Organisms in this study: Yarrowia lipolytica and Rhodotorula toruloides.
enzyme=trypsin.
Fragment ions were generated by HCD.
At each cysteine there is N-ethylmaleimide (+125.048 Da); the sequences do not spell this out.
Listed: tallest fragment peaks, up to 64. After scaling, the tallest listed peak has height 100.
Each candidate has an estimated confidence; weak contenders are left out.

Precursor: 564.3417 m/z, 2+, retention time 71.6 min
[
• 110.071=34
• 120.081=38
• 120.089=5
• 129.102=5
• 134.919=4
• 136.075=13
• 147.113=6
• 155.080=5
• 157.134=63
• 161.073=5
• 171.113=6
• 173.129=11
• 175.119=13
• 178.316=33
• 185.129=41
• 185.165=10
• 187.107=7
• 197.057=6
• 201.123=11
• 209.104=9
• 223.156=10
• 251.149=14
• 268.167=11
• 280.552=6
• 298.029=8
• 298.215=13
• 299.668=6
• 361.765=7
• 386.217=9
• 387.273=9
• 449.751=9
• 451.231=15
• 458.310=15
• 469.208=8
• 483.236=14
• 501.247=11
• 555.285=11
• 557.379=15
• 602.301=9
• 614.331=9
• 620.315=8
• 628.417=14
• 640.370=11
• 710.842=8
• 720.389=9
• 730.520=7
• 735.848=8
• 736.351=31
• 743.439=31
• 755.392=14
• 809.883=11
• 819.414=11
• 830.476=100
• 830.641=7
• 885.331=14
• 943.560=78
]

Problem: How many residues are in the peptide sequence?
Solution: The peptide has 11 residues.

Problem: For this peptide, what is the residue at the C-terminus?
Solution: Arginine (R)

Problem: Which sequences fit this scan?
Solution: AILSDAVALVR, 0.99

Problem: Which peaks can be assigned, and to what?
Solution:
* 157.134 = a2
* 171.113 = int(AV)
* 173.129 = int(LS-CO)
* 175.119 = y1
* 185.129 = b2
* 201.123 = int(LS)
* 298.215 = b3
* 387.273 = y3
* 458.310 = y4
* 557.379 = y5
* 628.417 = y6
* 743.439 = y7
* 830.476 = y8
* 943.560 = y9

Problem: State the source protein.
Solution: linoleate 8R-lipoxygenase (Rt10032_c10g4167, A0A511KIE4, Rhodotorula toruloides), residues 583 to 593; it is shared, with other genes numbering 2.

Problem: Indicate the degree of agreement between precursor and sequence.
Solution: theoretical_mz=564.3428; error=-1.9 ppm.